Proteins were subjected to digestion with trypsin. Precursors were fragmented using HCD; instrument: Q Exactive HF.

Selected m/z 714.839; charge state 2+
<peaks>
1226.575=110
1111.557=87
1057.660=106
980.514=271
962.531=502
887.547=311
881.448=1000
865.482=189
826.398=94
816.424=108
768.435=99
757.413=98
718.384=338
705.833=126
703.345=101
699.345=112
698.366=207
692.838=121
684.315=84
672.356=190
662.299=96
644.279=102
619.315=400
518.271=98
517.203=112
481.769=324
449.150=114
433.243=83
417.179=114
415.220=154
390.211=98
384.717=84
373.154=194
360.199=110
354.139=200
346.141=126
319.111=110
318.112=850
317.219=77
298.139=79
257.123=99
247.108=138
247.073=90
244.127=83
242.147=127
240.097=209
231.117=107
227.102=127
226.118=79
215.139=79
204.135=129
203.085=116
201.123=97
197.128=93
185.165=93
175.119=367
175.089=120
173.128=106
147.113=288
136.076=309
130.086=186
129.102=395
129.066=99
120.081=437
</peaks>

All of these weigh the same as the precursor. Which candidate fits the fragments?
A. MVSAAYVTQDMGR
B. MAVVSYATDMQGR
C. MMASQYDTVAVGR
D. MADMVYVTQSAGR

Selected: D, MADMVYVTQSAGR.

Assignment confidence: secure
Peak annotations: imm. Y (136.076), a2 (175.089), y1 (175.119), b2 (203.085), b3 (318.112), internal-DMV (346.141), y4 (390.211), internal-ADMV (417.179), b4 (449.150), y5 (518.271), y6 (619.315), precursor-H2O²⁺ (705.833), y7 (718.384), y8 (881.448), y9 (980.514), y10 (1111.557), y11 (1226.575)